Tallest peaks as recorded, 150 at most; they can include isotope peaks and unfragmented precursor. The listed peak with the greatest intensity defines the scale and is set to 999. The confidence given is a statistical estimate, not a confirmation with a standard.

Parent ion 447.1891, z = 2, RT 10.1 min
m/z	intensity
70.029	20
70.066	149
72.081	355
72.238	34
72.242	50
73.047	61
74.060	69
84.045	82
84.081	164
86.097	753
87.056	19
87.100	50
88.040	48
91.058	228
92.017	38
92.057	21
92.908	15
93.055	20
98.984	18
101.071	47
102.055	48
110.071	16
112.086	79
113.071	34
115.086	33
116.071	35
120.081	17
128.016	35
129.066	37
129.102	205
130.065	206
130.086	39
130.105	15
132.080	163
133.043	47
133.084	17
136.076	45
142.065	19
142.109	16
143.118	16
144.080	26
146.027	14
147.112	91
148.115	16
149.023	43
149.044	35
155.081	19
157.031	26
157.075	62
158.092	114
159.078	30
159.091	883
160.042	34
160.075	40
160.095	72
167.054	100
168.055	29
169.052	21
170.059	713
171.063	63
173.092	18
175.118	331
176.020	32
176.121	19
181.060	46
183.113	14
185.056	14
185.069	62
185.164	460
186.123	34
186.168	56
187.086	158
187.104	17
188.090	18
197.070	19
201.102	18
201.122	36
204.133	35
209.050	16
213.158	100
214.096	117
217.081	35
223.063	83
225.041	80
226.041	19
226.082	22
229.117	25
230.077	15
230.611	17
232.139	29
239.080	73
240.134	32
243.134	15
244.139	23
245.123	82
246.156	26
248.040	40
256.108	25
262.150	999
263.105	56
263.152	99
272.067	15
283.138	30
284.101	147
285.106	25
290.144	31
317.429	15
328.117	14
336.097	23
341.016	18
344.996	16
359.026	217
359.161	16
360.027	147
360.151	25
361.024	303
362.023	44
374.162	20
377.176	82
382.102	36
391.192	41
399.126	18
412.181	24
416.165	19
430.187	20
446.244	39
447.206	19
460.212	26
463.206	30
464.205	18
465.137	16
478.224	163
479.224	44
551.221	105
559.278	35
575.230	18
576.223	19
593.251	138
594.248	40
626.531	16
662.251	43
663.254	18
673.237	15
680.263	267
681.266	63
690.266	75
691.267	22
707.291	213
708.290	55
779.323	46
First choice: WNDTDSR
Assignment confidence: secure
Calculated mass: 892.3675 Da
Precursor error: -4.3 ppm
Intensity explained: 32%
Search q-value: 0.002
Protein: Penicillin-binding protein activator LpoB (NITMOv2_3177, A0A0K2GF46)
Fragment assignments: y1 (175.118) | y2 (262.150) | y3 (377.176) | y4 (478.224) | y5 (593.251) | y6 (707.291) | y1-NH3 (158.092) | y2-H2O (244.139) | y2-NH3 (245.123) | y3-NH3 (360.151) | y4-H2O (460.212) | y4-H2O 2+ (230.611) | y5-NH3 (576.223) | y6-NH3 (690.266) | b2-NH3 (284.101) | b3-NH3 (399.126) | imm(T) (74.060) | imm(N) (87.056) | imm(D) (88.040) | imm(R-NH3) (112.086) | imm(W) (159.091) | imm(W) M+1 (160.095) | y1 M+1 (176.121) | y2 M+1 (263.152) | b2-NH3 M+1 (285.106) | y4 M+1 (479.224) | y6-NH3 M+1 (691.267) | y6 M+1 (708.290)

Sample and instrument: Species sampled: Nitrospira moscoviensis. The sample: run type: fraction series; strain: M-1; genome: NZ_CP011801.1; material: cells; medium: NOB mineral salts medium with nitrite; setting: membrane bioreactor, steady state; extract: soluble protein fraction, high pH reversed-phase fractionated; fraction: high pH fraction 1. The proteins were cleaved with trypsin. Note that the instrument was Q Exactive.